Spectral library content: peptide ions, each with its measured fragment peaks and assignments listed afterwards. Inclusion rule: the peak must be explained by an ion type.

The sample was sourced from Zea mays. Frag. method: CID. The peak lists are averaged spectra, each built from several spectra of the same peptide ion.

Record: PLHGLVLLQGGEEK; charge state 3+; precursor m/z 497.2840
348.197 / 64 b3, 405.216 / 103 b4, 407.233 / 73 int HGLV, 462.211 / 128 y4, 490.306 / 164 a5,
518.299 / 524 b5, 519.232 / 849 y5, 589.372 / 162 a6, 617.367 / 1000 b6, 629.279 / 185 y6-H2O,
630.263 / 683 y6-NH3, 647.289 / 786 y6, 702.456 / 142 a7, 712.440 / 55 b7-H2O, 730.450 / 963 b7,
760.371 / 557 y7, 815.534 / 54 a8, 843.533 / 189 b8, 856.429 / 63 y8-NH3, 873.453 / 151 y8
Probability correct: 99%